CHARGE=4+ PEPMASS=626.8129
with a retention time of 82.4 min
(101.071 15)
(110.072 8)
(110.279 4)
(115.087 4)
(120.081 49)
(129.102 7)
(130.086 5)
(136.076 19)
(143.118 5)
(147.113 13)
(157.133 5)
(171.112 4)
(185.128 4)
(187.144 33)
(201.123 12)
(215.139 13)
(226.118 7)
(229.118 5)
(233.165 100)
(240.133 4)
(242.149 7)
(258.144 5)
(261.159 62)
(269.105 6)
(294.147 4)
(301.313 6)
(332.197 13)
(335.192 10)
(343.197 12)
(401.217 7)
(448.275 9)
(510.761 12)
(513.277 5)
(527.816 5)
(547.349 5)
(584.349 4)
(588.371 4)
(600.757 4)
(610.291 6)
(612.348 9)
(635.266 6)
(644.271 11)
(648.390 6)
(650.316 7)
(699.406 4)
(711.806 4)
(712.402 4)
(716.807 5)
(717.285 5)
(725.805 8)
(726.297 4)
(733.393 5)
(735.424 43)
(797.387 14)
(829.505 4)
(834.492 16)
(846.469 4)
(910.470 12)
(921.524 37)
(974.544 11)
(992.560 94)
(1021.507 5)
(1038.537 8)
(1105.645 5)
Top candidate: HMTPDRAFEDSYPQLQSIIQK
Assignment confidence: strong, 90%
Formula: C110H170N30O35S | Theoretical neutral mass: 2503.2166 Da | Error: +2.4 ppm | Matched intensity: 22% | Taxon: Mus musculus | Neutral mass: 2503.222 Da
Matched peaks:
mz,ion
101.071,Q immonium
110.072,H immonium
120.081,F immonium
129.102,y(1)-H2O
130.086,y(1)-NH3
136.076,Y immonium
147.113,y(1)
258.144,y(2)-NH3
269.105,b(2)
527.816,y(9)++
588.371,y(5)
600.757,b(10)++
635.266,b(11)-H2O++
644.271,b(11)++
699.406,y(6)-NH3
716.807,b(12)-H2O++
717.285,b(12)-NH3++
725.805,b(12)++
829.505,y(7)
Probable co-eluting peptide: FLASVSTVLTSK [z=2] - b(2) 261.159, b(3) 332.197, y(3) 335.192, y(4) 448.275, y(6) 648.390, y(7) 735.424, y(8) 834.492, y(9) 921.524, y(10) 992.560, y(11) 1105.645

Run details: Sample source (organism): Mus musculus. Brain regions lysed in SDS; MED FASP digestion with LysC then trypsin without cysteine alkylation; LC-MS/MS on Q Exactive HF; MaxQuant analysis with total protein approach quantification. Sample details: strain: C57BL/10J; extract: SDS lysate, MED FASP LysC and trypsin digest. Digestion was done with trypsin. Which instrument and fragmentation? Q Exactive HF and HCD.